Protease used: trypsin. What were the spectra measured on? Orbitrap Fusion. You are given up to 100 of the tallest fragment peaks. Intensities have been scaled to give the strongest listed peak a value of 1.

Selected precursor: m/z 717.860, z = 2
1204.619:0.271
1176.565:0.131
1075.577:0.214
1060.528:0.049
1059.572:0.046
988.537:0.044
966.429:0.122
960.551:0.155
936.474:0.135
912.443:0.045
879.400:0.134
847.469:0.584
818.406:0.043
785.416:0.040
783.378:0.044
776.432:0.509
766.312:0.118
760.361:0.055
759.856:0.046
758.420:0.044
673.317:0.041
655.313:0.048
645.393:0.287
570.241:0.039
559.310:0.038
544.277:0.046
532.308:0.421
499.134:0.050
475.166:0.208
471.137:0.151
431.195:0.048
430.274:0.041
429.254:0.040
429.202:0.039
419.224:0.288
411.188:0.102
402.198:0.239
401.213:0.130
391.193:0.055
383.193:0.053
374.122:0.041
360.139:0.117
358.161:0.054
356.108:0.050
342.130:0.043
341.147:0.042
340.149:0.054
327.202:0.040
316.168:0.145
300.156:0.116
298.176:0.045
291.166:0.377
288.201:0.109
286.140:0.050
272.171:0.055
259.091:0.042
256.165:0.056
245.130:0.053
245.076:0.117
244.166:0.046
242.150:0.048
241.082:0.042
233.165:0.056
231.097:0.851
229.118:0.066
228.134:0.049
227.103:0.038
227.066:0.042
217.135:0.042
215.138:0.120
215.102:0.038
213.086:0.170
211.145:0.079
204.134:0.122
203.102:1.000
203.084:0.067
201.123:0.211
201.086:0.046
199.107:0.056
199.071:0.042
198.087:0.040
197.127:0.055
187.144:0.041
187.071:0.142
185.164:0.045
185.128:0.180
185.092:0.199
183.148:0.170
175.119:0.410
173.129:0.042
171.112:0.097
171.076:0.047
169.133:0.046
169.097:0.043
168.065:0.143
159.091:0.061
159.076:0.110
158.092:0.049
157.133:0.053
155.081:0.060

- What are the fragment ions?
  204.134 is y2 +GK, 291.166 is y3 +S, 419.224 is y4 +Q, 532.308 is y5 +L, 645.393 is y6 +L, 776.432 is y7 +M, 847.469 is y8 +A, 960.551 is y9 +L, 1075.577 is y10 +D, 1204.619 is y11 +E, 231.097 is b2 +TE, 360.139 is b3 +E, 475.166 is b4 +D, 401.213 is y4-H2O, 402.198 is y4-NH3, 758.420 is y7-H2O, 213.086 is b2-H2O, 342.130 is b3-H2O, 570.241 is b5-H2O, 203.102 is a2, 157.133 is internal-LA-CO, 185.128 is internal-LA, 201.123 is internal-DL-CO, 203.084 is internal-AM, 217.135 is internal-ML-CO, 227.066 is internal-ED-H2O, 229.118 is internal-DL, 241.082 is internal-EE-H2O, 242.150 is internal-LQ, 245.076 is internal-ED, 245.130 is internal-ML, 259.091 is internal-EE, 300.156 is internal-DLA, 316.168 is internal-LAM, 340.149 is internal-EDL-H2O, 356.108 is internal-EED-H2O, 358.161 is internal-EDL, 374.122 is internal-EED, 429.254 is internal-LAML, 431.195 is internal-DLAM

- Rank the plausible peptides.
  TEEDLAMLLQSGK
Posterior probability: 0.99
Other contenders: none close